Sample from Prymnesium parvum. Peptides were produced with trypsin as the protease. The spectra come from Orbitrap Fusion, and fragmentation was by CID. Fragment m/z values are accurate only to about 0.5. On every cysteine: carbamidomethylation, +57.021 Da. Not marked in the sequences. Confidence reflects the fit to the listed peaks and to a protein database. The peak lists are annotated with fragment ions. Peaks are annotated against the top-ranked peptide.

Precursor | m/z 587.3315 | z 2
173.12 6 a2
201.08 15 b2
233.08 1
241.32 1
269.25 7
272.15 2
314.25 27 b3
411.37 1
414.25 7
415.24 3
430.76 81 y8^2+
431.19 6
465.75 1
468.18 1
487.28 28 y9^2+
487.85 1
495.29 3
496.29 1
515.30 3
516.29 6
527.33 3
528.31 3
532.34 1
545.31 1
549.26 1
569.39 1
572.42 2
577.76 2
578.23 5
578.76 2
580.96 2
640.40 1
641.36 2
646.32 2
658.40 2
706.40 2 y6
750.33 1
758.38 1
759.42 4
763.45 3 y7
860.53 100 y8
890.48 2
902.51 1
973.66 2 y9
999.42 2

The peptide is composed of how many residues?
11 residues long.

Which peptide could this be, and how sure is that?
SLLPGPLSFSR [99%]

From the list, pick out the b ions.
b2 and b3.

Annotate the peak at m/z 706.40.
What appears at m/z 706.40 is y6, namely the last 6 residues (PLSFSR), charge 1+.

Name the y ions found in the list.
y6, y7, y8 and y9.

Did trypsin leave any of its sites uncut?
No missed cleavages.